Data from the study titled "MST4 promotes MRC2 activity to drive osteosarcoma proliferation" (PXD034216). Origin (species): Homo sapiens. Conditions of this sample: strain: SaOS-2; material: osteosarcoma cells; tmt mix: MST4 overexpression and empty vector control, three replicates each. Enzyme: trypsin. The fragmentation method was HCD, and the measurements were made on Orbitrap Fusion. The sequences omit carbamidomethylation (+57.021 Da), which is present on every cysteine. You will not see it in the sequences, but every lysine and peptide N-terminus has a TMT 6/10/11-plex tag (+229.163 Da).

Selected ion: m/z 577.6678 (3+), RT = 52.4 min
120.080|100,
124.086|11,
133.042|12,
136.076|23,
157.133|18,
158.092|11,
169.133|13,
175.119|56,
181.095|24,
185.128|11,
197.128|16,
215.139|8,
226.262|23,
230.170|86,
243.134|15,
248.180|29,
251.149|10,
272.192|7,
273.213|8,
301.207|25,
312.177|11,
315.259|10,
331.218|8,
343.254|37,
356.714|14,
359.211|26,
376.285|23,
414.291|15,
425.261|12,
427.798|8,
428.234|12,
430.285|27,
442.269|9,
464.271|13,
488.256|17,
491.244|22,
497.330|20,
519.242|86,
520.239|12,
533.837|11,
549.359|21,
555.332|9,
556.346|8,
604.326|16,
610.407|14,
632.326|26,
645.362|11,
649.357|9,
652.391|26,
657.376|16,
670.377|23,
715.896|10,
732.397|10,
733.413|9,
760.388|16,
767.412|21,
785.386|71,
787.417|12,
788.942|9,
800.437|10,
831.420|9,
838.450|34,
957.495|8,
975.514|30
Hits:
* APVLFFDRNPIGR, probability 0.99
Molecular formula: C78[13C]4H128N21[15N]O19
Mass error: -0.9 ppm
Share of listed intensity explained: 28%
Backbone bonds with an ion: 6 of 12
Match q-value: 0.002
Source protein: ATP-binding cassette sub-family C member 4 (ABCC4, O15439)
Taxon: Homo sapiens
Neutral mass: 1729.982 Da
Fragment matches: 120.080 imm. F; 230.170 cleaved tag; 175.119 y1; 301.207 b1; 497.330 b3; 356.714 y6++; 610.407 b4; 645.362 b9++; 158.092 y1-NH3; 715.896 y12++; 442.269 y4; 273.213 a1; 957.495 y8-NH3